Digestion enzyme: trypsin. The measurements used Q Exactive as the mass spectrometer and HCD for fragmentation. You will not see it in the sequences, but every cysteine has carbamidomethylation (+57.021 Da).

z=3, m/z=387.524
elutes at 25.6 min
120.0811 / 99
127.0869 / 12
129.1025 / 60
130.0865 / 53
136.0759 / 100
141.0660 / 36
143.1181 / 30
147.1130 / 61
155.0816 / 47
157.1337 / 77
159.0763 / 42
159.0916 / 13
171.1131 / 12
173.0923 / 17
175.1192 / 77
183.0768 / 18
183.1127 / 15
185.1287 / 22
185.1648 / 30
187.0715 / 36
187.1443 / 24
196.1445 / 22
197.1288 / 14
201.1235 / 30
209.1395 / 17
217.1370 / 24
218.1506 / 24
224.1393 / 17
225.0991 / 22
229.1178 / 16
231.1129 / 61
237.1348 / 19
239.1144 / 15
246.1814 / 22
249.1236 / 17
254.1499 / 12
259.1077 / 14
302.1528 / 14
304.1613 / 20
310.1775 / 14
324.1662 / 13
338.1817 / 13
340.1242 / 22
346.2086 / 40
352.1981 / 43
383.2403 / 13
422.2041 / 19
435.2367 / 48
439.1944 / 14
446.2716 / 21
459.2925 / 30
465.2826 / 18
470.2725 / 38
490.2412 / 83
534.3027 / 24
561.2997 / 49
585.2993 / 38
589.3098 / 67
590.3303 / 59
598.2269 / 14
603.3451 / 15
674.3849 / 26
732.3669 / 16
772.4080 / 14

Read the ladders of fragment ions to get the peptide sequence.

Charge 3+ and m/z 387.524 put the neutral mass of the precursor at 1159.550 Da.

y ladder (C-terminus first), start = water + proton (19.018):
y1 147.1130: +128.0952 = K
y2 246.1814: +99.0684 = V
y3 383.2403: +137.0589 = H
y4 470.2725: +87.0322 = S
y5 585.2993: +115.0268 = D
y6 732.3669: +147.0676 = F
Whole peptide (MH+) minus the last y ion: 428.19 = an unread stretch

Reading, N- to C-terminus: [428.19 Da]FDSHVK (unresolved stretches are given as masses).

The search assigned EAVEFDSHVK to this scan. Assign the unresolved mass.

428.19 Da is EAVE, whose residues add up to 428.191.
Calculated mass 1159.551 Da; observed 1159.550 Da.

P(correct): 99%
Annotated peaks: [(147.11, "y1"), (246.18, "y2"), (383.24, "y3"), (470.27, "y4"), (585.30, "y5"), (732.37, "y6"), (129.10, "y1-H2O"), (130.09, "y1-NH3"), (422.20, "y7-H2O++"), (183.08, "b2-H2O"), (173.09, "a2"), (120.08, "immonium F")]